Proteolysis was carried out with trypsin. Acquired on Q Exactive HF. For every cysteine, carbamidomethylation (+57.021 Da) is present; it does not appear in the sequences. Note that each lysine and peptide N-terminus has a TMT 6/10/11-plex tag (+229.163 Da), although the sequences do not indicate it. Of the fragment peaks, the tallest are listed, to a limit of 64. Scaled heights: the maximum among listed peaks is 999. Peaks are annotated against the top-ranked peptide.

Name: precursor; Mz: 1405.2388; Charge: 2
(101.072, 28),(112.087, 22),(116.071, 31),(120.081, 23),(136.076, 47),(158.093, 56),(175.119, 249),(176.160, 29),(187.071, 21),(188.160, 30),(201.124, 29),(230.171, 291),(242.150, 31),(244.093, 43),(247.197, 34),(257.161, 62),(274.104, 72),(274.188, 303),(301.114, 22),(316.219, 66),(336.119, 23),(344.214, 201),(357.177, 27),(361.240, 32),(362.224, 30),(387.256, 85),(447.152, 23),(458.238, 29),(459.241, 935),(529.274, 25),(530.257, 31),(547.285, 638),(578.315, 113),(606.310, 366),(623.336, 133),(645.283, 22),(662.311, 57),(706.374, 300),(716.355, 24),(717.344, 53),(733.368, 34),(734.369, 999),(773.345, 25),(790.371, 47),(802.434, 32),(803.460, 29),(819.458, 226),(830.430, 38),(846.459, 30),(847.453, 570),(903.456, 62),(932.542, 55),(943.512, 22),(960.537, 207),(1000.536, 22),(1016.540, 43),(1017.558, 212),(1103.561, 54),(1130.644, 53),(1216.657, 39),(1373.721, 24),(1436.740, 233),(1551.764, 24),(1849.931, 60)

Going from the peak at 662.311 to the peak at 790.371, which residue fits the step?
The observed gap, 128.060, agrees with the residue mass of glutamine (Q), 128.059.

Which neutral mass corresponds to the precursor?
From (m/z − 1.00728) × 2 we get 2808.463 Da.

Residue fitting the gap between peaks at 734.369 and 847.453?
Difference 113.084, in line with leucine or isoleucine (L/I) (residue mass 113.084).

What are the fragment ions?
| m/z | ion |
|---|---|
| 101.072 | imm(Q) |
| 112.087 | imm(R-NH3) |
| 120.081 | imm(F) |
| 136.076 | imm(Y) |
| 158.093 | y1-NH3+ |
| 175.119 | y1+ |
| 187.071 | int(GE) |
| 201.124 | int(LS) |
| 230.171 | cleaved tag |
| 242.150 | int(QL) |
| 244.093 | int(QD) |
| 257.161 | y2-NH3+ |
| 274.104 | int(SGE) |
| 274.188 | y2+ |
| 301.114 | int(QDG) |
| 316.219 | a1+ |
| 336.119 | int(DGY) |
| 344.214 | b1+ |
| 357.177 | int(IQD) |
| 459.241 | b2+ |
| 529.274 | y5-H2O+ |
| 530.257 | y5-NH3+ |
| 547.285 | y5+ |
| 578.315 | a3+ |
| 606.310 | b3+ |
| 645.283 | y6-NH3+ |
| 662.311 | y6+ |
| 706.374 | a4+ |
| 716.355 | b4-H2O+ |
| 717.344 | b4-NH3+ |
| 734.369 | b4+ |
| 773.345 | y7-NH3+ |
| 790.371 | y7+ |
| 819.458 | a5+ |
| 830.430 | b5-NH3+ |
| 847.453 | b5+ |
| 903.456 | y8+ |
| 932.542 | a6+ |
| 943.512 | b6-NH3+ |
| 960.537 | b6+ |
| 1000.536 | b7-NH3+ |
| 1016.540 | y9+ |
| 1017.558 | b7+ |
| 1103.561 | y10+ |
| 1130.644 | b8+ |
| 1216.657 | y11+ |
| 1373.721 | b10+ |
| 1436.740 | y13+ |
| 1551.764 | y14+ |
| 1849.931 | y17+ |

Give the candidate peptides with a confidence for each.
* NDFQLIGIQDGYLSLLQDSGEVR (99%)

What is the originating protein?
Eukaryotic translation initiation factor 5A-1 (Eif5a, P63242), residues 87 to 109.

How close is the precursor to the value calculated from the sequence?
Since the calculated m/z is 1405.2321, the error works out to +4.8 ppm.

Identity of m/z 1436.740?
m/z 1436.740 = y13+; the last 13 residues (GYLSLLQDSGEVR), charge 1+.

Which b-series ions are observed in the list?
b1, b2, b3, b4, b5, b6, b7, b8 and b10.